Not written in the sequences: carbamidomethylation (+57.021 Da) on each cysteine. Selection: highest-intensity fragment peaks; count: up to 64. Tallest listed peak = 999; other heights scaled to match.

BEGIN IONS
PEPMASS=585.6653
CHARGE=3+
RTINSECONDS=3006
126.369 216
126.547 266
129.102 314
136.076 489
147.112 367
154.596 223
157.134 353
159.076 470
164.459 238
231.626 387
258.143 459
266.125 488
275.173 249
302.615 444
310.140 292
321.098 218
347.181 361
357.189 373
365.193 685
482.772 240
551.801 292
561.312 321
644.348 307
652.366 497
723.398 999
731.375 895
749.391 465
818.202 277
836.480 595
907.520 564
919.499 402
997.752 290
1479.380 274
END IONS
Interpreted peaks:
147.112 y1
275.173 y2
652.366 y5
723.398 y6
836.480 y7
907.520 y8
266.125 b2
365.193 b3
231.626 b4 2+
561.312 b5
749.391 b7
919.499 b9
129.102 y1-H2O
258.143 y2-NH3
347.181 b3-H2O
644.348 b6-H2O
731.375 b7-H2O
136.076 immonium Y
First choice: HQVPVTSVALAYTLQK
Confidence in the match: near certain, 99%
Not ruled out: nothing close
Formula: C80H131N21O23; Mass error: +0.8 ppm; Backbone bonds with an ion: 11 of 15; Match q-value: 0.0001; Protein: NADP-dependent oxidoreductase domain-containing protein (ASPBRDRAFT_36649, A0A1L9V0E0); Residues: 274-289; Order taken from the database: H1-Q2, T6-S7, Y12-L14

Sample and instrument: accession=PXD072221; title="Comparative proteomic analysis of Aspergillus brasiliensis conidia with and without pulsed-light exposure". organism=Aspergillus brasiliensis CBS 101740. Proteins briefly migrated in SDS-PAGE, excised as a single band, cysteines alkylated, trypsin digested; label-free LC-MS/MS on a Q Exactive HF. The sample: strain: CBS 101740; material: conidia; treatment: untreated control; dose: 0 J/cm2. Protease used: trypsin. Instrument used: Q Exactive HF.